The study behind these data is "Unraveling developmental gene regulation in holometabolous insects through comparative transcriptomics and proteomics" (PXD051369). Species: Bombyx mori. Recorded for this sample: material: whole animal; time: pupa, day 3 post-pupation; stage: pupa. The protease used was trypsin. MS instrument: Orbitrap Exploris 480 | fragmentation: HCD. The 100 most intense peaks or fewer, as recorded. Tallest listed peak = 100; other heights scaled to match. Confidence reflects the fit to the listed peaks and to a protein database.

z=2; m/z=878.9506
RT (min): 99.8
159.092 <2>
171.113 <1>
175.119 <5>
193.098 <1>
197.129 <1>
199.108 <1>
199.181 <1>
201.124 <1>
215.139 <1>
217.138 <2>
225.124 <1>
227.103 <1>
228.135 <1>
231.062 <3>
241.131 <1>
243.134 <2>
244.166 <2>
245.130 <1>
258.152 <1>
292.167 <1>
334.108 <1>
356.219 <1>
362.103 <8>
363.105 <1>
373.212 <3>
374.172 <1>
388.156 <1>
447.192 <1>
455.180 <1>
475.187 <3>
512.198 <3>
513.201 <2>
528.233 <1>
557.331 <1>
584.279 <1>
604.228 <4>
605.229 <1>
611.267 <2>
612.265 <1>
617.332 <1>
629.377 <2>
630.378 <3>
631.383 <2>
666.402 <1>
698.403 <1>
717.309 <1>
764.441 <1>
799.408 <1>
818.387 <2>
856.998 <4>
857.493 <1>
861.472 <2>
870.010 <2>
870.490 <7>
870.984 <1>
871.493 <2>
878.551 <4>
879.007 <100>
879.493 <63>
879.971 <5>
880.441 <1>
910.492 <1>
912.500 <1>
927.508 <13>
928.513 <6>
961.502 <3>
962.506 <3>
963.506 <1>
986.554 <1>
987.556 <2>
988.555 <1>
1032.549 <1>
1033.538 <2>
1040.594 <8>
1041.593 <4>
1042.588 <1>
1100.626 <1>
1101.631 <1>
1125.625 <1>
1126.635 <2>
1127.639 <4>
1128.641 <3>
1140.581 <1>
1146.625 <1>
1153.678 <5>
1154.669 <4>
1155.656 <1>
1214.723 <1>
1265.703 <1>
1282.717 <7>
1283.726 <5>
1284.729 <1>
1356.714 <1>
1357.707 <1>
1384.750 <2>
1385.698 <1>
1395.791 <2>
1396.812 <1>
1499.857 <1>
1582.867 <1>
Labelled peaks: 373.21 is y3 +PEK, 617.33 is y5 +PF, 870.49 is y7 +PR, 927.51 is y8 +G, 1040.59 is y9 +L, 1153.68 is y10 +L, 1282.72 is y11 +E, 1395.79 is y12 +I, 698.40 is y12++, 231.06 is b2 +DD, 362.10 is b3 +M, 475.19 is b4 +I, 604.23 is b5 +E, 717.31 is b6 +L, 1140.58 is b10, 910.49 is y8-NH3, 1265.70 is y11-NH3, 334.11 is a3, 447.19 is a4, 171.11 is int LG, 199.11 is int PE-CO, 215.14 is int IE-CO, 217.14 is int MI-CO, 225.12 is int IE-H2O, 227.10 is int PE, 243.13 is int IE, 245.13 is int MI, 356.22 is int IEL, 374.17 is int FPE, 363.11 is b3 M+1, 605.23 is b5 M+1, 871.49 is y7 M+1, 928.51 is y8 M+1, 1041.59 is y9 M+1, 1042.59 is y9 M+2, 1283.73 is y11 M+1, 1284.73 is y11 M+2
Interpretation: DDMIELLGPRPFPEK
Assignment confidence: secure, 99%
Modified residues: none
Elemental formula: C79H125N19O24S
Monoisotopic mass: 1755.8866 Da
Mass error: +0.1 ppm
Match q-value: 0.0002